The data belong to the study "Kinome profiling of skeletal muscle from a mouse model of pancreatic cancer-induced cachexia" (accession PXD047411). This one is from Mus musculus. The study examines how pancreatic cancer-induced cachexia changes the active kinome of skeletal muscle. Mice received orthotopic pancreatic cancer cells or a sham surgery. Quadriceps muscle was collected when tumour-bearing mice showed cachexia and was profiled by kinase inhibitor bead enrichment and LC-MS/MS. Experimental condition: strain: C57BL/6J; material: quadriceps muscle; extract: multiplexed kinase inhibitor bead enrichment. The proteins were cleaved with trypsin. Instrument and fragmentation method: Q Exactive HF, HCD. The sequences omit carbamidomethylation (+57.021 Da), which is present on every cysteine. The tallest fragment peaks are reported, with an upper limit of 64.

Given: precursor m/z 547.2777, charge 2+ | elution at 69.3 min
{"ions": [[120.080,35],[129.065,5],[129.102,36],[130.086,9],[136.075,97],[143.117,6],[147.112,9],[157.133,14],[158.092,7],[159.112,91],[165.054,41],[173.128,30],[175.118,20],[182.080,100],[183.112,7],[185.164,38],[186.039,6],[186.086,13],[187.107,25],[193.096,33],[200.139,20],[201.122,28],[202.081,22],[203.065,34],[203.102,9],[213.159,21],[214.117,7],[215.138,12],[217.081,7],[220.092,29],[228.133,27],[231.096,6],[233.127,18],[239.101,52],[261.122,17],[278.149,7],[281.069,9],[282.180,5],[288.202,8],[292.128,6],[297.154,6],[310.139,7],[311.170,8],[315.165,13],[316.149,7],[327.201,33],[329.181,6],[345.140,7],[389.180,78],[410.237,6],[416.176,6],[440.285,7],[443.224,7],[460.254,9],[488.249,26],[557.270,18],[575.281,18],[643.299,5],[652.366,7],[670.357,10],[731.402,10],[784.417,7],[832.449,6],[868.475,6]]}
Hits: {"IVNLTENAGY": 0.99}
Modified residues: none
Calculated monoisotopic mass: 1092.5451 Da
Precursor error: -3.9 ppm
Matched intensity: 31%
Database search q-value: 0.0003
Protein: Titin (Ttn, A2ASS6)
Protein's organism: Mus musculus
Neutral mass: 1092.541 Da
Specificity: one end was not made by the enzyme
Peak labels: 182.080 y1, 239.101 y2, 310.139 y3, 213.159 b2, 327.201 b3, 440.285 b4, 784.417 b7, 292.128 y3-H2O, 652.366 b6-H2O, 185.164 a2, 311.170 NLT-H2O internal, 329.181 NLT internal, 345.140 TEN internal, 416.176 TENA internal, 136.075 imm. Y